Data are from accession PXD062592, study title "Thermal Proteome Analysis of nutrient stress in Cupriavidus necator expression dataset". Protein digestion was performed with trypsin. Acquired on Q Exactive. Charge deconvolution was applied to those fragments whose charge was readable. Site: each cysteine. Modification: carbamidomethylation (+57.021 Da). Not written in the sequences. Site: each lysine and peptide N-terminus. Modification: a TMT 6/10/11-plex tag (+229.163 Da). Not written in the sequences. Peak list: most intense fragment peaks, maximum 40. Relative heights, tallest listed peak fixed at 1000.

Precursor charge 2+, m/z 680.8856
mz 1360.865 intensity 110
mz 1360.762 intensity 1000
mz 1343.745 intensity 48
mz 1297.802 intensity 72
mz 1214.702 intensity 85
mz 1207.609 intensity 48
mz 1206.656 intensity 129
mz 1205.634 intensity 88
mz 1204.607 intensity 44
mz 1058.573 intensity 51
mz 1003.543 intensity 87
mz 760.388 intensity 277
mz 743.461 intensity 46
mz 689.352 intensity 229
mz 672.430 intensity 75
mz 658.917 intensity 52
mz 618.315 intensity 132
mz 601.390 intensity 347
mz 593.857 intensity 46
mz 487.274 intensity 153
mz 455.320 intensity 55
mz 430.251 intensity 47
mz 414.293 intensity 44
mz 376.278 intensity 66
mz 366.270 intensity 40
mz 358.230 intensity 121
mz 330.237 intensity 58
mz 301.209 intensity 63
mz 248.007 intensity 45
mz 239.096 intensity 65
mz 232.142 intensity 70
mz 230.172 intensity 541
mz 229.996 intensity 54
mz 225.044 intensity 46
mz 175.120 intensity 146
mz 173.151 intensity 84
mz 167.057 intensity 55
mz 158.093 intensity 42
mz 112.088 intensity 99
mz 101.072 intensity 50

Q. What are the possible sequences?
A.
1. QEMAAPKQ	confident

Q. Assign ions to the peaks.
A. 1360.76 (precursor); 230.17 (whole tag); 601.39 (y3); 760.39 (b5); 689.35 (b4); 487.27 (b2); 618.32 (b3); 358.23 (b1); 1003.54 (y7); 1214.70 (b7); 672.43 (y4); 330.24 (a1); 101.07 (Imm-Q); 743.46 (y5)

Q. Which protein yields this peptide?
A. Hypothetical membrane associated protein (H16_A0704, Q0KDR9), residues 132 to 139.